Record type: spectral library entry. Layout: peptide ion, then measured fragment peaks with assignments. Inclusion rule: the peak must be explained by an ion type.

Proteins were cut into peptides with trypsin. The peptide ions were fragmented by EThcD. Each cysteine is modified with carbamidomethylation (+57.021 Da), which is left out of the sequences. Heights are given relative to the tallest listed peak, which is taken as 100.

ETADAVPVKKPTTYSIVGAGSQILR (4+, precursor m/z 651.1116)
<175.119, 17> y1|<248.124, 8> c2|<288.203, 12> y2|<319.161, 13> c3|<337.203, 8> y6++|<401.232, 9> y8++|<401.288, 9> y3|<434.188, 17> c4|<455.298, 24> int KKPT|<505.224, 26> c5
<513.326, 16> z4|<529.345, 9> y4|<577.332, 10> c11++|<600.996, 33> b17+++|<616.377, 17> y5|<627.857, 8> c12++|<643.683, 27> b19+++|<646.609, 80> p-H2O++++|<646.859, 100> p-NH3++++|<647.110, 83> p-NH3++++ M+1
<662.691, 11> b20+++|<663.024, 20> b20+++ M+1|<673.398, 33> y6|<678.379, 24> c13++|<691.702, 14> b21+++|<701.344, 8> c7|<728.417, 24> z7|<759.911, 24> c14++|<760.413, 31> c14++ M+1|<772.081, 18> b23+++
<772.413, 34> b23+++ M+1|<785.441, 11> z8|<800.414, 28> c8|<801.458, 29> y8|<803.424, 16> c15++|<809.775, 17> b24+++|<810.112, 40> b24+++ M+1|<819.457, 11> z24+++|<837.968, 72> z16++|<884.501, 14> z9
<900.991, 9> b17++|<901.498, 11> b17++ M+1|<902.013, 25> z17++|<909.503, 38> c17++|<928.508, 50> c9|<938.013, 36> c18++|<938.515, 47> c18++ M+1|<951.549, 9> z18++|<952.050, 20> z18++ M+1|<997.584, 8> z10
<1002.041, 17> c20++|<1045.558, 95> c21++|<1049.607, 36> z20++|<1084.621, 25> z11|<1085.628, 58> z11+H|<1109.588, 23> c22++|<1142.640, 19> z22++|<1150.656, 8> y22++|<1166.128, 8> c23++|<1166.632, 17> c23++ M+1
<1178.159, 10> z23++|<1222.669, 63> c24++|<1247.684, 28> z12|<1254.704, 17> c12|<1348.734, 10> z13
P(correct): 0.99

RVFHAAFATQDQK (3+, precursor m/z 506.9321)
<273.203, 36> c2|<420.271, 39> c3|<557.329, 22> c4|<628.367, 36> c5|<674.321, 19> z6|<695.354, 71> c12++|<695.854, 100> c12++ M+1|<699.404, 49> c6|<821.392, 33> z7|<846.471, 41> c7
<892.428, 32> z8|<908.451, 16> y8|<963.464, 28> z9|<1018.556, 28> c9|<1019.561, 30> c9 M+1|<1100.522, 44> z10|<1146.615, 55> c10|<1247.589, 29> z11|<1261.633, 23> c11
P(correct): 0.99

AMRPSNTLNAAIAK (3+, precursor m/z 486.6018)
<202.130, 6> z2|<379.683, 14> b7++|<386.251, 19> z4|<402.271, 7> y4|<427.221, 16> b8-H2O++|<436.226, 40> b8++|<457.288, 27> z5|<480.596, 43> p-H2O+++|<480.930, 59> p-H2O+++ M+1|<560.296, 15> c5
<587.350, 58> y6|<620.349, 52> z12++|<664.856, 48> c13++|<674.339, 15> c6|<684.415, 15> z7|<685.871, 10> z13++|<758.360, 15> b7|<775.385, 14> c7|<785.461, 14> z8|<888.471, 12> c8
<899.504, 20> z9|<986.540, 8> z10|<1002.512, 24> c9|<1073.547, 100> c10|<1144.583, 14> c11
P(correct): 0.99

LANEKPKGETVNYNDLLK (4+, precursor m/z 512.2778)
<185.128, 10> b2|<201.123, 10> int TV|<316.198, 11> c3|<383.211, 8> y6++|<389.884, 25> b11+++|<399.746, 20> c7++|<427.899, 47> b12+++|<428.257, 54> c8++|<440.233, 60> y7++|<445.241, 37> c4
<472.289, 9> z4|<488.308, 15> y4|<492.778, 88> c9++|<508.022, 100> p-NH3++++|<508.272, 100> p-NH3++++ M+1|<534.788, 42> b10++|<543.303, 15> c10++|<584.323, 73> b11++|<586.332, 9> z5|<592.836, 94> c11++
<602.351, 25> y5|<641.344, 37> b12++|<649.857, 62> c12++|<689.361, 42> z12++|<731.389, 38> c13++|<745.899, 11> y13++|<749.396, 45> z6|<765.415, 38> y6|<788.411, 60> c14++|<801.934, 67> z14++
<845.924, 64> c15++|<855.505, 9> c8|<863.438, 45> z7|<866.456, 60> z15++|<879.457, 85> y7|<902.466, 24> c16++|<923.477, 39> z16++|<959.006, 27> c17++|<962.511, 11> z8|<984.550, 9> c9
<1063.554, 55> z9|<1192.596, 42> z10|<1249.622, 10> z11|<1375.721, 9> y12-H2O
P(correct): 0.99